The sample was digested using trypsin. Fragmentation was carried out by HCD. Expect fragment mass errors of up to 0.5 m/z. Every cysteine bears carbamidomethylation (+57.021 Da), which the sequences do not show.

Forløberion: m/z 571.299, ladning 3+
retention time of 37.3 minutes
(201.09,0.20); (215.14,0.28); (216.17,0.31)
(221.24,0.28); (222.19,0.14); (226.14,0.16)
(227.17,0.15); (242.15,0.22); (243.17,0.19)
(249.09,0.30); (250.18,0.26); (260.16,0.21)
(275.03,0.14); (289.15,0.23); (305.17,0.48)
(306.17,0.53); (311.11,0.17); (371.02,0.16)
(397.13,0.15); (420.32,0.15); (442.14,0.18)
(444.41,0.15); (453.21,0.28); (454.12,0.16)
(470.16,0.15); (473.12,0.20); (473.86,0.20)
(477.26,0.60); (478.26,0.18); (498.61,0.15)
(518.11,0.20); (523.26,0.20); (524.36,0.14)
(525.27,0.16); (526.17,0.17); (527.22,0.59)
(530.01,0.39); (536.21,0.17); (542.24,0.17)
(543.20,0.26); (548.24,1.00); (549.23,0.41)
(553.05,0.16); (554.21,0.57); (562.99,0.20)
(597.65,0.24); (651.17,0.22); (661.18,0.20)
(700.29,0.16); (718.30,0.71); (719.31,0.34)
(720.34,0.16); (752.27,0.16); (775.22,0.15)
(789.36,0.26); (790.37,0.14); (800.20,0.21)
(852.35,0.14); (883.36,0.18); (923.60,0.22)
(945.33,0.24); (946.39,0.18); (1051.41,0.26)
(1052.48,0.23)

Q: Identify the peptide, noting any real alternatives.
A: TNIGHLDTAAGLAGCIK
How sure: confident, 99%

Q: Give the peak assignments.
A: 216.17 b2 | 242.15 y2-H2O | 260.16 y2 | 311.11 b3-H2O | 420.32 y3 | 477.26 y4 | 478.26 y4 M+1 | 523.26 b5 | 526.17 b11++ | 548.24 y5 | 549.23 y5 M+1 | 661.18 y6 | 700.29 y7-H2O | 718.30 y7 | 719.31 y7 M+1 | 789.36 y8 | 790.37 y8 M+1 | 852.35 b8 | 923.60 b9 | 1051.41 b11